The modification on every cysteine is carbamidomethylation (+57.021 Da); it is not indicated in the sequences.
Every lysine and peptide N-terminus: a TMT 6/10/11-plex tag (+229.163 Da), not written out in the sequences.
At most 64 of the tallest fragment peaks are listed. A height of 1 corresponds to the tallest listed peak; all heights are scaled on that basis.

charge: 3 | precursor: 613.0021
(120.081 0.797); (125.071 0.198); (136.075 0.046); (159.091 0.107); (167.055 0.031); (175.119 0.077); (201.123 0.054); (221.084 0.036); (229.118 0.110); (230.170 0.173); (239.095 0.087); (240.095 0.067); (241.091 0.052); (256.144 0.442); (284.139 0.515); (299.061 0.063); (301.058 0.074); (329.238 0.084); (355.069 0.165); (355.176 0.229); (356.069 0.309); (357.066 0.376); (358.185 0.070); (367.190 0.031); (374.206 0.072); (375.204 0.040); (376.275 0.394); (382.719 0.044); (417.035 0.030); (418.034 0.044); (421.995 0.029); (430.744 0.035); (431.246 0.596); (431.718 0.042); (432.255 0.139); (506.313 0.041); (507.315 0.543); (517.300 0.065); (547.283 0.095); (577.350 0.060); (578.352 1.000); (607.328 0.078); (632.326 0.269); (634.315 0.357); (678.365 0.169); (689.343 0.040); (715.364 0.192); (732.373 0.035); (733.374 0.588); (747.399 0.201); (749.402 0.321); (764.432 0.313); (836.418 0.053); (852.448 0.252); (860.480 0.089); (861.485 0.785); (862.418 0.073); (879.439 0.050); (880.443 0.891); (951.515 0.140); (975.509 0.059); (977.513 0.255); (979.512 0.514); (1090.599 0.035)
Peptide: VYDAALDLLSDSVAR (confidence 99%)
Mods: only the fixed ones | Elemental formula: C78[13C]4H134N19[15N]O27 | Intensity explained: 17%
Fragment matches: 136.075: Y immonium | 175.119: y1 | 230.170: intact tag | 329.238: b1 | 374.206: y7^2 | 430.744: y8^2 | 432.255: y4 | 547.283: y5 | 607.328: b3 | 634.315: y6 | 678.365: b4 | 747.399: y7 | 749.402: b5 | 860.480: y8 | 975.509: y9 | 977.513: b7 | 1090.599: b8
Probably co-isolated: VGMDTFVPWAMK (3+), giving 376.275: y1 | 507.315: y2 | 517.300: b3 | 578.352: y3 | 632.326: b4 | 733.374: b5 | 764.432: y4 | 861.485: y5 | 880.443: b6 | 979.512: b7

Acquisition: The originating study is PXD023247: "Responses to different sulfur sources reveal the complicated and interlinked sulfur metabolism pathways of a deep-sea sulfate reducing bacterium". Sample species: Oceanidesulfovibrio marinus. Sample conditions: run type: fraction series; strain: CS1; material: cells. Proteolysis was carried out with trypsin. Mass spectrometer Q Exactive Plus, fragmentation HCD.